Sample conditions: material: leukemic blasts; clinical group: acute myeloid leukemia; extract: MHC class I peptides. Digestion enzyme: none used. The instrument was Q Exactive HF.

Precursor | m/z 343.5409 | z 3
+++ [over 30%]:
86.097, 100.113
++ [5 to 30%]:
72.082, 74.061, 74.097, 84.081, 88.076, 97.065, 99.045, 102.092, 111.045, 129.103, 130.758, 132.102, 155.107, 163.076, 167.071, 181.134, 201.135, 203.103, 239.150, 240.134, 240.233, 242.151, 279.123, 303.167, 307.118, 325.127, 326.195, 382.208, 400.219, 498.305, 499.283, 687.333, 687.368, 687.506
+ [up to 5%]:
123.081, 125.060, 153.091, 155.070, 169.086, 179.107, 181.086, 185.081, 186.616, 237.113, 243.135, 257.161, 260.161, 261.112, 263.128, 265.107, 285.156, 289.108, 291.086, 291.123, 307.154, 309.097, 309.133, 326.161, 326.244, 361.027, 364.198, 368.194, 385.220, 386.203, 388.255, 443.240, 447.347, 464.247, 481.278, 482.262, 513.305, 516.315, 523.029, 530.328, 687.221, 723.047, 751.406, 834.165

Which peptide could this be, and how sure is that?
* KSSPLQKQL: 99%

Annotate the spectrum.
132.102 -> y1; 260.161 -> y2; 388.255 -> y3; 516.315 -> y4; 303.167 -> b3; 400.219 -> b4; 513.305 -> b5; 242.151 -> y2-18; 243.135 -> y2-17; 498.305 -> y4-18; 499.283 -> y4-17; 285.156 -> b3-18; 382.208 -> b4-18; 385.220 -> internal QKQ; 84.081 -> K-17 immonium; 86.097 -> L/I immonium

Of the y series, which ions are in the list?
y1, y2, y3 and y4.